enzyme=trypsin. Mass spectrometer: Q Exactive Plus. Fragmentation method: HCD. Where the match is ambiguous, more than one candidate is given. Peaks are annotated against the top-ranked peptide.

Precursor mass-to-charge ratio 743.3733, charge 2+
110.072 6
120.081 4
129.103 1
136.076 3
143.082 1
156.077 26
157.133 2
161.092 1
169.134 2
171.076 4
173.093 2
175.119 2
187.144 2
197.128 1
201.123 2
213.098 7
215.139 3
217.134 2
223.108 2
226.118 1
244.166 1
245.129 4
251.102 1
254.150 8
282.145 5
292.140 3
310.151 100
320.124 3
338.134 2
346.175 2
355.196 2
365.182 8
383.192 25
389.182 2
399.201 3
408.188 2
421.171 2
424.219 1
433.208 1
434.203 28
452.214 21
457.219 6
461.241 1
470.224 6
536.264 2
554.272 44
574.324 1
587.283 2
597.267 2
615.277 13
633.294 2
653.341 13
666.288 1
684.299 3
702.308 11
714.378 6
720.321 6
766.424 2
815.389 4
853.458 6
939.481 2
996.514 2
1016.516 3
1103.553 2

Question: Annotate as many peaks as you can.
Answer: y1 at 156.077, y2 at 213.098, y3 at 310.151, y4 at 457.219, y5 at 554.272, y6 at 653.341, y7 at 766.424, y8 at 853.458, y9 at 1016.516, y10 at 1103.553, b3 at 282.145, b4 at 383.192, b5 at 470.224, b6 at 633.294, b7 at 720.321, y3-18 at 292.140, b4-18 at 365.182, b5-18 at 452.214, b6-18 at 615.277, b7-18 at 702.308, b8-18 at 815.389, a3 at 254.150, a4 at 355.196, int(VP-28) at 169.134, int(IT-28) at 187.144, int(VP) at 197.128, int(SL) at 201.123, int(IT) at 215.139, int(PF-28) at 217.134, int(SY-28) at 223.108, int(PF) at 245.129, int(SY) at 251.102, int(SYS-18) at 320.124, int(SYS) at 338.134, int(PFPG) at 399.201, immonium H at 110.072, immonium F at 120.081, immonium Y at 136.076

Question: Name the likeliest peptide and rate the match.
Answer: [-17.0265]-QGITSYSLVPFPGH - 0.99

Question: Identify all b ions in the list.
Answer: b3, b4, b5, b6 and b7.

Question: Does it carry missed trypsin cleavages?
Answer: The peptide contains none.

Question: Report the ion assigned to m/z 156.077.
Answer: At m/z 156.077 the ion is y1, which denotes the last residue (H), charge 1+.

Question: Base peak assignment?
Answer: m/z 310.151 is labelled y3, which refers to the last 3 residues (PGH), charge 1+.